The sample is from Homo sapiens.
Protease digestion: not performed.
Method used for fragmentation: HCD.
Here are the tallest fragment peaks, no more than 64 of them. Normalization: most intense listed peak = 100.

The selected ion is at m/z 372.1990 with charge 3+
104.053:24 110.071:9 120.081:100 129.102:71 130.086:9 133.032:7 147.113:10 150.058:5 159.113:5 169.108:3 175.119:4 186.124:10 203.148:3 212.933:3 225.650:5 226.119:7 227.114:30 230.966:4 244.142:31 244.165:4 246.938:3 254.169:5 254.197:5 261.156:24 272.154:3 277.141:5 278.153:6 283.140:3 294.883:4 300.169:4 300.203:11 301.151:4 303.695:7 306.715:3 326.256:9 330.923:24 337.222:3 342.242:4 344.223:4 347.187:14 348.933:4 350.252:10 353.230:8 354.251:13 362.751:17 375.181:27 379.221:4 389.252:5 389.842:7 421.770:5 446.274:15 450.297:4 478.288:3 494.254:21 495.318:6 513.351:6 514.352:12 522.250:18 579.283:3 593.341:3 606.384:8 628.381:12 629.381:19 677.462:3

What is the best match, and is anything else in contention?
{"SRMFFGKNK": "near certain"}

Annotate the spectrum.
imm. F (120.08), y1-H2O (129.10), b2 (244.14), b2-NH3 (227.11), b3 (375.18), imm. M (104.05), y2 (261.16), a4 (494.25), b4 (522.25), y4 (446.27), a3 (347.19), int GK (186.12), y1 (147.11), y1-NH3 (130.09), y3 (389.25), int GKN (300.17), y5 (593.34)

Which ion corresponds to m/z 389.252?
Identity of m/z 389.252: y3 - the last 3 residues (KNK), charge 1+.